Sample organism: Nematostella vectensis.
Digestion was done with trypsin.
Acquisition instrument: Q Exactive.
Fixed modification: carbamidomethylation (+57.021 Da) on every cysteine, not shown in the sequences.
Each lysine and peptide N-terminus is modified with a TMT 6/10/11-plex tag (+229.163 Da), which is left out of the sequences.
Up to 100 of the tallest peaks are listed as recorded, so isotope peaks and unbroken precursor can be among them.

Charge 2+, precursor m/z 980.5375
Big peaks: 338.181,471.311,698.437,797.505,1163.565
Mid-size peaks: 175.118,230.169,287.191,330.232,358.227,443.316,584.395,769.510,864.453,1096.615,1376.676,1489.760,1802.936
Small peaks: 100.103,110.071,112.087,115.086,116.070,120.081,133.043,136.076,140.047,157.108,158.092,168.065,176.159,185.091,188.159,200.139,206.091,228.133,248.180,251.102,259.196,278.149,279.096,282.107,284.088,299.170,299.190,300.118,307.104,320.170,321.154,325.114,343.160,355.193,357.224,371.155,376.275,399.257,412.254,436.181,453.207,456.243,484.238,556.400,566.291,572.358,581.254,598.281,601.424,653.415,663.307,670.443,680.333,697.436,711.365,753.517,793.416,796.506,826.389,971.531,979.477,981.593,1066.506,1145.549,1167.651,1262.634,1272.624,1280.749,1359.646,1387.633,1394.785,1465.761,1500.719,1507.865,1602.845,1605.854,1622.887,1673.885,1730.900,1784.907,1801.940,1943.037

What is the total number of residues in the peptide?
Residue count: 16.

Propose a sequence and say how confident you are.
GALINVPSDALNIDYR (confidence 0.99)

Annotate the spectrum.
112.09 [immonium R-17]; 136.08 [immonium Y]; 157.11 [y1-18]; 158.09 [y1-17]; 175.12 [y1]; 185.09 [internal-PS]; 200.14 [internal-IN-28]; 228.13 [internal-IN]; 230.17 [whole tag]; 251.10 [internal-DY-28]; 259.20 [a1]; 279.10 [internal-DY]; 282.11 [internal-PSD-18]; 287.19 [b1]; 299.17 [internal-ALN]; 300.12 [internal-PSD]; 320.17 [y2-18]; 321.15 [y2-17]; 330.23 [a2]; 338.18 [y2]; 343.16 [internal-NID]; 358.23 [b2]; 371.16 [internal-PSDA]; 412.25 [internal-ALIN]; 436.18 [y3-17]; 443.32 [a3]; 453.21 [y3]; 456.24 [internal-LNID]; 471.31 [b3]; 484.24 [internal-PSDAL]; 556.40 [a4]; 566.29 [y4]; 584.40 [b4]; 598.28 [internal-PSDALN]; 663.31 [y5-17]; 670.44 [a5]; 680.33 [y5]; 698.44 [b5]; 769.51 [a6]; 793.42 [y6]; 797.51 [b6]; 864.45 [y7]; 971.53 [p-18^2]; 1066.51 [y9]; 1096.62 [b9]; 1145.55 [y10-18]; 1163.57 [y10]; 1167.65 [b10]; 1262.63 [y11]; 1359.65 [y12-17]; 1376.68 [y12]; 1394.79 [b12]; 1489.76 [y13]; 1507.87 [b13]; 1602.85 [y14]; 1605.85 [b14-17]; 1622.89 [b14]; 1673.89 [y15]

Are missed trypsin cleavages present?
Zero.

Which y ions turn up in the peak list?
y1, y2, y3, y4, y5, y6, y7, y9, y10, y11, y12, y13, y14 and y15.

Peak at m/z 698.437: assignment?
Peak at m/z 698.437, assigned b5: the first 5 residues (GALIN), charge 1+.

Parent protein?
FAD dependent oxidoreductase domain-containing protein (NEMVEDRAFT_v1g242490, A7S302), residues 235 to 250.